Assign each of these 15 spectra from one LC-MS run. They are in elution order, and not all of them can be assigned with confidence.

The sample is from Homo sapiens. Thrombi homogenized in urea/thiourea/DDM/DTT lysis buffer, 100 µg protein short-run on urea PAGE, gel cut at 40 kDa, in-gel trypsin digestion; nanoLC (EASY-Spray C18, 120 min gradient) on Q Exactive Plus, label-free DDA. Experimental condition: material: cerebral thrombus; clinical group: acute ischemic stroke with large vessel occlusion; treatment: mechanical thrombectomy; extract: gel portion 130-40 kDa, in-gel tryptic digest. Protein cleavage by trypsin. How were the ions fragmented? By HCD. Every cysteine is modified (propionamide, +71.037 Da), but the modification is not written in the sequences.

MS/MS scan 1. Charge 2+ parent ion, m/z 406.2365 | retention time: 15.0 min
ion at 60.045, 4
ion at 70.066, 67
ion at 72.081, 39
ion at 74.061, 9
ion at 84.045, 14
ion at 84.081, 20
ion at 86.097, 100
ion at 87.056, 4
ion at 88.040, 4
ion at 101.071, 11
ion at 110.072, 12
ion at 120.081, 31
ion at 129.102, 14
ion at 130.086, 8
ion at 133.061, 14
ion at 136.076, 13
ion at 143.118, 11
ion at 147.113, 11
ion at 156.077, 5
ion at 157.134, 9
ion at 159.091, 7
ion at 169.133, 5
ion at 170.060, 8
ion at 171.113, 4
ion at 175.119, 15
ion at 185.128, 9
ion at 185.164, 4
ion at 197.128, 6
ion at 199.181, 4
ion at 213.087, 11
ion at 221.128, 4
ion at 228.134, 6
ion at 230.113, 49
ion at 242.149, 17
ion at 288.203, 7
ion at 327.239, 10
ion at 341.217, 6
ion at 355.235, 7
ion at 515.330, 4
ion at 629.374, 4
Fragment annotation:
ion	m/z
immonium P	70.066
immonium V	72.081
immonium Q-17	84.045
immonium L/I	86.097
immonium N	87.056
immonium Q	101.071
y1	133.061
int. GI-28	143.118
a2	157.134
int. GI	171.113
b2	185.128
y2-17	213.087
int. VQ	228.134
y2	230.113
b3	242.149
a4	327.239
int. IVQ	341.217
b4	355.235
Suggested sequence: LAGIVQPN
Probability: 98%

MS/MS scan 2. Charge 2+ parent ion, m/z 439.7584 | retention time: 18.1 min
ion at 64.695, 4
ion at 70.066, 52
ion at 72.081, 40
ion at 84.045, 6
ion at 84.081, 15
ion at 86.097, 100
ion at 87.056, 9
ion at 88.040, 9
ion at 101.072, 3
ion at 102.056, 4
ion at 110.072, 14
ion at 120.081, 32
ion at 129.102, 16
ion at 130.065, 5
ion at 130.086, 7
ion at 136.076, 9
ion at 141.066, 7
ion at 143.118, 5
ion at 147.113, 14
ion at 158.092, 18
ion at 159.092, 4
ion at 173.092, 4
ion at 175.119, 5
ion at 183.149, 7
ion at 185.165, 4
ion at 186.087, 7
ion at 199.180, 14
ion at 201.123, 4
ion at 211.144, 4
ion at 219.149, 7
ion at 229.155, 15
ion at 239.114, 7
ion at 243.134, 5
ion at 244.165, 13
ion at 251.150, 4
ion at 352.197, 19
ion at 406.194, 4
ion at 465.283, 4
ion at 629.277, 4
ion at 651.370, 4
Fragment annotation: none
Suggested sequence: no reliable match

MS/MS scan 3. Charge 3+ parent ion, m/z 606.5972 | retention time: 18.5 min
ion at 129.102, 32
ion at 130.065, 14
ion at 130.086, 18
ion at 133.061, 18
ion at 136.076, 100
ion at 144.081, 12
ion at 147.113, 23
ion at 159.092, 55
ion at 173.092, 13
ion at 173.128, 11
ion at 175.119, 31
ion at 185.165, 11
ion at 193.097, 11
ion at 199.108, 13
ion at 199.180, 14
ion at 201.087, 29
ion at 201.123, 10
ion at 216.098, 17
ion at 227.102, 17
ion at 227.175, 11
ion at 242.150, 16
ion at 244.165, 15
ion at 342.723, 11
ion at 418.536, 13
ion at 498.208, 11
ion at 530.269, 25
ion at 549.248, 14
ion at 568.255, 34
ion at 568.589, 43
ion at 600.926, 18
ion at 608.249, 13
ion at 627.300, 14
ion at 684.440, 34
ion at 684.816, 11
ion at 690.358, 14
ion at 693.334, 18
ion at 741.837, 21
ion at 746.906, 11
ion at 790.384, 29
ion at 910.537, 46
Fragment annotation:
ion	m/z
immonium Y	136.076
y1	175.119
int. AVA	242.150
y6	530.269
y16^3	549.248
y17^3	568.255
y17^3 isotope	568.589
p-17^3	600.926
y14^2	684.816
y7	693.334
y15^2	741.837
y8	790.384
Suggested sequence: DGYNDIAVAAPYGGPSGR with a calcium ion in place of two protons (+37.947 Da); the site is not settled
Probability: 40%

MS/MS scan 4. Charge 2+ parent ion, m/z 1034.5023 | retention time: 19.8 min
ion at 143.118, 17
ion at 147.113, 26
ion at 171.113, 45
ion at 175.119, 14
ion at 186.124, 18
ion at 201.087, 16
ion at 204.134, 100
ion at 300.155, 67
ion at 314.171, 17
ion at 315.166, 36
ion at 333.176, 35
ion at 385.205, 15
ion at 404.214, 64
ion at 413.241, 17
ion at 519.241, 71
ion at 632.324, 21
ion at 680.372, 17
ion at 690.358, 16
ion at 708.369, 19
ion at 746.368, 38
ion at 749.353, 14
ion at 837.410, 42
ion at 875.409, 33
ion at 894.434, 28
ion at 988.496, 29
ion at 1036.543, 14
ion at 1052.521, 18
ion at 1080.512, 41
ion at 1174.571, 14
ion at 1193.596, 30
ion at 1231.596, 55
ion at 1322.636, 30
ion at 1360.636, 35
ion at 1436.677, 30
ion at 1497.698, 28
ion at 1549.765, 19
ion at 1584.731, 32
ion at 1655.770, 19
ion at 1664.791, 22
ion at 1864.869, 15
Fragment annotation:
ion	m/z
a2	143.118
y1	147.113
b2	171.113
y2-18	186.124
int. AE	201.087
y2	204.134
b3	300.155
int. AEL	314.171
y3-18	315.166
y3	333.176
int. AELA	385.205
y4	404.214
b4	413.241
y5	519.241
y6	632.324
a7	680.372
b7-18	690.358
b7	708.369
y7	746.368
y13^2	749.353
b8	837.410
y8	875.409
b9	894.434
y9	988.496
a10	1052.521
b10	1080.512
y10	1174.571
b11	1193.596
y11	1231.596
b12	1322.636
y12	1360.636
b13	1436.677
y13	1497.698
b14	1549.765
y14	1584.731
y15	1655.770
b15	1664.791
b17	1864.869
Suggested sequence: VAELASHEGWLENIDAEGK
Probability: 99%

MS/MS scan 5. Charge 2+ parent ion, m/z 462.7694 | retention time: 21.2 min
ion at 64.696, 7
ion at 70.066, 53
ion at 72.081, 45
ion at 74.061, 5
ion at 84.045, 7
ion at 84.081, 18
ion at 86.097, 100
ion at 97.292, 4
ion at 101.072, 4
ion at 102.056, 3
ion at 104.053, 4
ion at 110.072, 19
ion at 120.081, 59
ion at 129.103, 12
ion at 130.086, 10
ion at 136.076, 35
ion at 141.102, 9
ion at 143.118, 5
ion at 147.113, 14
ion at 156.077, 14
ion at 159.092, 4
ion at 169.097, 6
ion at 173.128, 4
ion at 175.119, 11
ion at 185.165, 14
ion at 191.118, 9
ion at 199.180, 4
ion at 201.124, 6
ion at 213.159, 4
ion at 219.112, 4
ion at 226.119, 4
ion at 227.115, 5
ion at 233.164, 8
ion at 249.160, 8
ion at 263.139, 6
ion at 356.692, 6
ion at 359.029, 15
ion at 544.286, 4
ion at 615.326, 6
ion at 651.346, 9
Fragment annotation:
ion	m/z
immonium P	70.066
immonium V	72.081
immonium L/I	86.097
immonium H	110.072
immonium F	120.081
int. PA-28	141.102
y1	156.077
int. PA	169.097
a2	185.165
int. FA-28	191.118
b2	213.159
int. FA	219.112
int. PAG	226.119
y2	227.115
y7^2	356.692
y5	544.286
y6	615.326
Suggested sequence: VLPAGLFAH
Probability: 65%

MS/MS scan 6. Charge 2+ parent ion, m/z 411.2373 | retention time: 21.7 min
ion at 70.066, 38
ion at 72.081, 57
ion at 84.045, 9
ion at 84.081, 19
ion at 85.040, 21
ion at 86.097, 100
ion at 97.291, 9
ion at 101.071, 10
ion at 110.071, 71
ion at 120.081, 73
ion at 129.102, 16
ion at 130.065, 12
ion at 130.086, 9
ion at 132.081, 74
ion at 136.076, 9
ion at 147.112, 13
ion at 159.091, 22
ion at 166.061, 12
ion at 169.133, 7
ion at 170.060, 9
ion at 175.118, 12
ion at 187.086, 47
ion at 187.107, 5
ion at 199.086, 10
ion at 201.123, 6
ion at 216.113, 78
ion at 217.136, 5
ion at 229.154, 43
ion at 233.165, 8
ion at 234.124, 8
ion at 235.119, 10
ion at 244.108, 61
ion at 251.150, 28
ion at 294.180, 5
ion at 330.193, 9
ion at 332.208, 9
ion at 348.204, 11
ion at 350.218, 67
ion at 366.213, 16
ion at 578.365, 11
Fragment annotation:
ion	m/z
immonium P	70.066
immonium V	72.081
immonium L/I	86.097
immonium H	110.071
immonium W	159.091
a2	216.113
y2	229.154
int. HP	235.119
b2	244.108
int. IH	251.150
y3-18	348.204
int. VIH	350.218
y3	366.213
y5	578.365
Suggested sequence: GWVIHPL
Probability: 75%

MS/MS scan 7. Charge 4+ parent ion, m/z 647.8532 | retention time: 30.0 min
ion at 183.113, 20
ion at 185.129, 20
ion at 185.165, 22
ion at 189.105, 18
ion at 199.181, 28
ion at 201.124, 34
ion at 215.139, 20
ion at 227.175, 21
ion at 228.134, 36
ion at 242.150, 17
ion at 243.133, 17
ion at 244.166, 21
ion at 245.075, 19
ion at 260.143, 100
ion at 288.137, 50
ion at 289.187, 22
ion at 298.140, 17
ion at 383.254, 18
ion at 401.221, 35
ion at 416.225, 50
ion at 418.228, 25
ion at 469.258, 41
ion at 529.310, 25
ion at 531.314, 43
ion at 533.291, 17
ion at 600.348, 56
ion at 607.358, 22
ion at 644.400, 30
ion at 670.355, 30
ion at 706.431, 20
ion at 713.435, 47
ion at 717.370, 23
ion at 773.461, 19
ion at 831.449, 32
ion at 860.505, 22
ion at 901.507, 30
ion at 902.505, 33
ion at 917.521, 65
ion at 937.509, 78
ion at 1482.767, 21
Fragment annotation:
ion	m/z
a2	260.143
b2	288.137
int. PAE	298.140
b3	401.221
y9^2	469.258
y5	533.291
y6	670.355
y9	937.509
y14	1482.767
Suggested sequence: CLLVTLAAHLPAEFTPAVHASLDK
Probability: 90%

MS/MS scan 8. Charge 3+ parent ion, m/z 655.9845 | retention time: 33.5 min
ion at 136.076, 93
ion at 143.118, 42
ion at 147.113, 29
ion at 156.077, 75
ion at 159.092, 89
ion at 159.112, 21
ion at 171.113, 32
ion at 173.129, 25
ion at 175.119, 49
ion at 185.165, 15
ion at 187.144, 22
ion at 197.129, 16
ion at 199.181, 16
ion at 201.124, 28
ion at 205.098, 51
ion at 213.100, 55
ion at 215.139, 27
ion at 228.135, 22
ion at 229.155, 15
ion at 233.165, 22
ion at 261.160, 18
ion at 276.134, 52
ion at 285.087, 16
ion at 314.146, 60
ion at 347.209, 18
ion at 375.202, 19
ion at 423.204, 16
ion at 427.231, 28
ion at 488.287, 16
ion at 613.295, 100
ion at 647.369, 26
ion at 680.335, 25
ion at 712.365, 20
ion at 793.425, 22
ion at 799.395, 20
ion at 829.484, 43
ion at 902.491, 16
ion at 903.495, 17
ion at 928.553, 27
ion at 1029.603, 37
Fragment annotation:
ion	m/z
int. AV-28	143.118
y1	156.077
immonium W	159.092
int. AV	171.113
int. IT-28	187.144
int. IT-18	197.129
b2	205.098
y2	213.100
int. IT	215.139
int. GAV	228.135
int. FL-28	233.165
int. FL	261.160
b3	276.134
y3	314.146
a4	347.209
b4	375.202
y4	427.231
y6	613.295
y7	712.365
y8	799.395
Suggested sequence: FGAVFLWDSGSSVGEITGH
Probability: 99%

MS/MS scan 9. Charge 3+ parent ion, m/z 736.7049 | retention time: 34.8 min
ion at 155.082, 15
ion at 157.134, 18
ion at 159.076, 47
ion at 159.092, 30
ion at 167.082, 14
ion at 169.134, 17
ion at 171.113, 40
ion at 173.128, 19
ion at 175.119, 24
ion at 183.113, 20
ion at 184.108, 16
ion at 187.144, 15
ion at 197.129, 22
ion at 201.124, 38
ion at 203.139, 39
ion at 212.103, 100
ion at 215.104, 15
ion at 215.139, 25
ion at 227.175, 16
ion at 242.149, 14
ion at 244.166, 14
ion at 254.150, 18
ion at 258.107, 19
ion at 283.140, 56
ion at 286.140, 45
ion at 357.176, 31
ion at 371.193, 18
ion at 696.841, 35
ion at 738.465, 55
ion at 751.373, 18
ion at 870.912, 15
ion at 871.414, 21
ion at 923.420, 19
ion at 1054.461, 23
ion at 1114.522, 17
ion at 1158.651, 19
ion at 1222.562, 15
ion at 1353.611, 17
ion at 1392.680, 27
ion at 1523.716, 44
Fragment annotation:
ion	m/z
b2	171.113
y2	203.139
int. AVA	242.149
int. ADA	258.107
int. PNA	283.140
b3	286.140
b4	357.176
int. ADAL	371.193
b14^2	696.841
b14	1392.680
b15	1523.716
Suggested sequence: VADALTNAVAHVDDMPNALSAL
Probability: 90%

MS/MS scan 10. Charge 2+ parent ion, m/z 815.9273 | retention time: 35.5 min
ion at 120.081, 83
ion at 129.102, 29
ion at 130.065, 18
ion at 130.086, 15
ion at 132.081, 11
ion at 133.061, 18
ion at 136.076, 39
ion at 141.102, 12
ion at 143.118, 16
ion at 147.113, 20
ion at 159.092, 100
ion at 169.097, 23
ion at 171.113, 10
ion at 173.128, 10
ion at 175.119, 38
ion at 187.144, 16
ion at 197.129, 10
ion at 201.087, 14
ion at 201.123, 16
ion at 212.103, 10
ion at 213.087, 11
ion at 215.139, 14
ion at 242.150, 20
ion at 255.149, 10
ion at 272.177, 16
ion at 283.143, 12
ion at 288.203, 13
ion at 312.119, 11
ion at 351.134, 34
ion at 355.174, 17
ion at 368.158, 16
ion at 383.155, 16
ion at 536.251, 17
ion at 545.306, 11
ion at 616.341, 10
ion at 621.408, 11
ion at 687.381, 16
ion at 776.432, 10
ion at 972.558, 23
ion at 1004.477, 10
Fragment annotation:
ion	m/z
immonium Y	136.076
immonium W	159.092
b2	242.150
int. PAW	355.174
y2	368.158
y4	536.251
Suggested sequence: LQAVEGGEVVLPAWY
Probability: 55%

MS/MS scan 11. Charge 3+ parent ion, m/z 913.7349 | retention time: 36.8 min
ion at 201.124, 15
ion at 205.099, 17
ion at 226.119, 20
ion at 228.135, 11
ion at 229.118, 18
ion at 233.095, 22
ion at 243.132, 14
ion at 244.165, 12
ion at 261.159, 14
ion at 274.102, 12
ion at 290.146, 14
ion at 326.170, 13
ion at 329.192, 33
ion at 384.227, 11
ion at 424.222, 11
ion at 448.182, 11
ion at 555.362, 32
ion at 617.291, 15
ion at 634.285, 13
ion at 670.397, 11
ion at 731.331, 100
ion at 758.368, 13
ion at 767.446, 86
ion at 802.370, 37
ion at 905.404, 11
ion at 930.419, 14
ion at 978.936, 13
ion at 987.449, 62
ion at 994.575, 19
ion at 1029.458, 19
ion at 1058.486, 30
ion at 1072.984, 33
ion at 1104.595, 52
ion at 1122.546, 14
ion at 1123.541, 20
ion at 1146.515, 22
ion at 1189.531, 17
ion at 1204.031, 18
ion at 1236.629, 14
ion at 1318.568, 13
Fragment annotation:
ion	m/z
b2	205.099
int. AGV	228.135
int. LE	243.132
int. FL	261.159
y2	290.146
b4	448.182
y5	634.285
y6	731.331
y7	802.370
y17^2	905.404
y8	930.419
y18^2	978.936
y9	987.449
y19^2	1029.458
y10	1058.486
y20^2	1072.984
y21^2	1146.515
y11	1189.531
y22^2	1204.031
Suggested sequence: FGQDFSTFLEAGVEMAGQAPSQEDR + a sodium ion in place of a proton (+21.982 Da) (site open)
Probability: 90%

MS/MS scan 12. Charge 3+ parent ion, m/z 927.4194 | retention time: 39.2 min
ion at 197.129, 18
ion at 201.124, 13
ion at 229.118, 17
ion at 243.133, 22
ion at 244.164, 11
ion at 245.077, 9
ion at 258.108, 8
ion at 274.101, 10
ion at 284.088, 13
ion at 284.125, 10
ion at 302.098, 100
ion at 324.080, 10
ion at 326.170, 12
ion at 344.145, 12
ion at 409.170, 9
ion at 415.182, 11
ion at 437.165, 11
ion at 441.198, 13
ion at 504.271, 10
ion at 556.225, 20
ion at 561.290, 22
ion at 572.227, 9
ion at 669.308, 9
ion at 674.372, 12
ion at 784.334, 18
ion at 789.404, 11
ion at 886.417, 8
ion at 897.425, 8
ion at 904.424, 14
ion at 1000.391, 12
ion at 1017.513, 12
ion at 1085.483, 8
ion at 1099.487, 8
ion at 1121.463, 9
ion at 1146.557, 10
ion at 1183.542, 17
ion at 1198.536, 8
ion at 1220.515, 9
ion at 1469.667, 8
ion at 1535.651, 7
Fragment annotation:
ion	m/z
int. PV	197.129
int. LS	201.124
int. VE	229.118
y2-18	243.133
int. ED	245.077
a3	274.101
b3-18	284.088
b3	302.098
int. PVE	326.170
int. VED	344.145
b4	415.182
int. PVED	441.198
y4	504.271
int. PVEDD	556.225
y5	561.290
int. PVEDDI	669.308
y6	674.372
y7	789.404
y8-18	886.417
y16-17^2	897.425
y8	904.424
y9	1017.513
y19^2	1085.483
y10	1146.557
y21^2	1183.542
y13	1469.667
b14	1535.651
Suggested sequence: DGELPVEDDIDLSDVELDDLGKDEL with a sodium ion in place of a proton (+21.982 Da); the site is not settled
Probability: 90%

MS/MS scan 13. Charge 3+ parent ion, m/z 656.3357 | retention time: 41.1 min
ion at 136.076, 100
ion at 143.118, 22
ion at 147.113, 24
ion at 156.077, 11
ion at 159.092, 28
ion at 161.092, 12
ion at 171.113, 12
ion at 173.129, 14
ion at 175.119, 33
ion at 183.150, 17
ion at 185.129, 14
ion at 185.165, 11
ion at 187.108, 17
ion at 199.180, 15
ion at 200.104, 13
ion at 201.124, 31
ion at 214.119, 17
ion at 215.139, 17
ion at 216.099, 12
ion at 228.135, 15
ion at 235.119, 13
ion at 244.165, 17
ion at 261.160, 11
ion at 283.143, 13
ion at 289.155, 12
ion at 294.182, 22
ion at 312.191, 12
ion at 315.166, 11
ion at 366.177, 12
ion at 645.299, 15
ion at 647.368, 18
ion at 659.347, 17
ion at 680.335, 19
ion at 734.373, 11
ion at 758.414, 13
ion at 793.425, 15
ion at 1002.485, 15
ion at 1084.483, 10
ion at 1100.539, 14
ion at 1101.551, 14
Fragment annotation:
ion	m/z
immonium Y	136.076
y2	161.092
b2	187.108
y3-18	200.104
int. AVG	228.135
int. PLT-18	294.182
int. PLT	312.191
b3	315.166
b6	645.299
b9	1084.483
Suggested sequence: VSQMAQYFEPLTLAAVGAA
Probability: 80%

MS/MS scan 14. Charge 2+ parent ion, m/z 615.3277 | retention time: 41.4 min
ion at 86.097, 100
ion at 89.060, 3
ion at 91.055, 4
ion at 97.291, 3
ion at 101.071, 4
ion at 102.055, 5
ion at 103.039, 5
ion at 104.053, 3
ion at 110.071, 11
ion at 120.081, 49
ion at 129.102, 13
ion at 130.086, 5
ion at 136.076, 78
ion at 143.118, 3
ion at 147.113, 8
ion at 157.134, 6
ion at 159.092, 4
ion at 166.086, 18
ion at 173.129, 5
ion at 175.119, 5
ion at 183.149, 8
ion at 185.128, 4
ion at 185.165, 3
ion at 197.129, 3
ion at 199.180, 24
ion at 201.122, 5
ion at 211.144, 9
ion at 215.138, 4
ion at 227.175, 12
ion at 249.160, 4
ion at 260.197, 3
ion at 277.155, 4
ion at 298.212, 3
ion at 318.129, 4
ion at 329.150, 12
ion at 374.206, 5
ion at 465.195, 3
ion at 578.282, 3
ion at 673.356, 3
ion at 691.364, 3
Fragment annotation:
ion	m/z
immonium L/I	86.097
immonium F	120.081
immonium Y	136.076
y1	166.086
int. PL-28	183.149
int. IT-18	197.129
a2	199.180
int. PL	211.144
int. IT	215.138
b2	227.175
int. LY-28	249.160
int. LY	277.155
int. TTD	318.129
y2	329.150
int. PLY	374.206
int. TTDF	465.195
b6-18	673.356
b6	691.364
Suggested sequence: IITTDFPLYF
Probability: 55%

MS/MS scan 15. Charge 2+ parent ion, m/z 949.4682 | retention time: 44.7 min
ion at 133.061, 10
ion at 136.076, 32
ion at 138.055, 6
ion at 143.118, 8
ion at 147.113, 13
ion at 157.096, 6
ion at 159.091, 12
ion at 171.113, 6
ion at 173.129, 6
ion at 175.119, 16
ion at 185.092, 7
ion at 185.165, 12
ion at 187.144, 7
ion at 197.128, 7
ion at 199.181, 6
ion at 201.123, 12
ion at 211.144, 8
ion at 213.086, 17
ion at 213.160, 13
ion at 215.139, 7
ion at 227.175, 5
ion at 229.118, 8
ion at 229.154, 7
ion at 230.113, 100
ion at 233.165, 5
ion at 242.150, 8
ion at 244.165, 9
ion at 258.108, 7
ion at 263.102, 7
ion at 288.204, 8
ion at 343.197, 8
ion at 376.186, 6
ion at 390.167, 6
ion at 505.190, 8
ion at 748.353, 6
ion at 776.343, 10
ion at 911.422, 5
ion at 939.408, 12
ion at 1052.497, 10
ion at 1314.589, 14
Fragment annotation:
ion	m/z
y1	133.061
immonium Y	136.076
a2	171.113
int. DI-28	201.123
int. LP	211.144
y2-17	213.086
int. DI	229.118
y2	230.113
int. IQ	242.150
int. FD	263.102
y3	343.197
int. LFD	376.186
int. PYE	390.167
int. PYED	505.190
a7	748.353
b7	776.343
b8	939.408
b9	1052.497
b11	1314.589
Suggested sequence: TPYEDGLYLFDIQLPN
Probability: 90%